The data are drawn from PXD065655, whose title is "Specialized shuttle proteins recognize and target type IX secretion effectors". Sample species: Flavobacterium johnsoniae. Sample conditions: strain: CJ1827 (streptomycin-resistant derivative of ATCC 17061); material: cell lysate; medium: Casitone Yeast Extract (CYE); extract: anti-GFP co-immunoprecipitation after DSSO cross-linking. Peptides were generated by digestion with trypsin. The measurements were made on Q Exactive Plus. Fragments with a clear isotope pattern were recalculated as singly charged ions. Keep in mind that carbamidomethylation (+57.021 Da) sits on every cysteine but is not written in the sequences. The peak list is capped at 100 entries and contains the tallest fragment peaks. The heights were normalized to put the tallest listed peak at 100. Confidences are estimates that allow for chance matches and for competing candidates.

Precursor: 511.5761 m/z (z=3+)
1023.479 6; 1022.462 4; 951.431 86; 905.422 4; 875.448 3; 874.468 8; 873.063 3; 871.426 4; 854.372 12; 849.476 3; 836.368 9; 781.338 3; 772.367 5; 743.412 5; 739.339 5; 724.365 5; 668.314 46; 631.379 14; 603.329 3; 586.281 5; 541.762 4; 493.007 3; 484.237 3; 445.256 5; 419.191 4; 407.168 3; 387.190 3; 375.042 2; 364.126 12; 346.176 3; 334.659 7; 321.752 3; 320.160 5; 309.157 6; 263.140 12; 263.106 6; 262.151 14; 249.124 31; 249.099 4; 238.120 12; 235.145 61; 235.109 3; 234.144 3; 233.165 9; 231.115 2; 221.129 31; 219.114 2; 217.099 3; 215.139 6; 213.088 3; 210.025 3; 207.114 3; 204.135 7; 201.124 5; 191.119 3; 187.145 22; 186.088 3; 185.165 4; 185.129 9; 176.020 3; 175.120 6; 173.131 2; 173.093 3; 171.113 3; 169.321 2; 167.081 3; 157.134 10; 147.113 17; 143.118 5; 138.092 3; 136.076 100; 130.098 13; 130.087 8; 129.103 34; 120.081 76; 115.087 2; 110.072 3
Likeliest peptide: YVTFAPS(fo)APGHDSR
Match probability: 90%
Competing matches: nothing close
Mods: formylation on S7; Calculated monoisotopic mass: 1531.7056 Da; Precursor mass error: +0.6 ppm; Organism: Flavobacterium johnsoniae; Measured neutral mass: 1531.706 Da; Residues the ladder does not order: Y1-V2, T3-F4, P9-D12
Fragment assignments:
136.076  imm Y
951.431  y9
120.081  imm F
235.145  a2
668.314  y6
221.129  int TF-CO
249.124  int TF
262.151  y2
263.140  b2
854.372  y8
836.368  y8-H2O
334.659  y6(2+)
175.120  y1
739.339  y7
201.124  int VT
320.160  int TFA
1022.462  y10
191.119  int FA-CO
213.088  int PS(fo)
407.168  int PGHD
110.072  imm H
346.176  b3-H2O
231.115  int TF-H2O
173.131  int VT-CO
219.114  int FA